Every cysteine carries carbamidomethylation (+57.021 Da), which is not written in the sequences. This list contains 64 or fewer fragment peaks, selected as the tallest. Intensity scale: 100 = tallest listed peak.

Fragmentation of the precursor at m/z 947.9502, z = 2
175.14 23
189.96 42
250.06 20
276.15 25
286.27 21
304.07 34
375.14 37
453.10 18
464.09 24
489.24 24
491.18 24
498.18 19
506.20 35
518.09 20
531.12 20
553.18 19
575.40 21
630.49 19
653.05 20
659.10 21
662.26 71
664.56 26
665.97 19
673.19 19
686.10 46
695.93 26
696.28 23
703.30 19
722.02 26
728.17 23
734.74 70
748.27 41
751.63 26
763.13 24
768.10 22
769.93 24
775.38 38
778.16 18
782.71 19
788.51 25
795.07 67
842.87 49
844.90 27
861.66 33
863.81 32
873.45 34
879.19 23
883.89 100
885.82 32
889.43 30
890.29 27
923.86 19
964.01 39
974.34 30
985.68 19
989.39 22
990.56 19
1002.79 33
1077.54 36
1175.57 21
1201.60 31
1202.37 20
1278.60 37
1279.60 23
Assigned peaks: y(1) +R = 175.14; y(2) +T = 276.15; y(3) +V = 375.14; y(5) +SL = 575.40; y(6) +S = 662.26; y(7) +I = 775.38; y(8) +N = 889.43; y(10) +ST = 1077.54; y(12) +SN = 1278.60; b(1) +[+42.0106]-M[+15.9949] = 189.96; b(2) +N = 304.07; b(4) +AN = 489.24; b(6)-H2O = 686.10; y(12) M+1 = 1279.60
Match: [+42.0106]-M[+15.9949]NANQSNSTNISSLVTR
Confidence in the match: 99%
Elemental formula: C74H127N25O31S; Backbone bonds with an ion: 12 of 16; Protein: Thioredoxin domain (Tery_1504, Q115N4); Location: 1-17; Residues whose order the peaks leave open: A3-N4, S6-N7, S8-T9, S13-L14

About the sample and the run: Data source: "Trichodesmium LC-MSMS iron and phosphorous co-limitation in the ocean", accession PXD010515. The sample was sourced from Trichodesmium erythraeum IMS101. Sample conditions: strain: IMS101. Digested with trypsin. For these measurements the instrument was Orbitrap Fusion. Expect fragment mass errors of up to 0.5 m/z.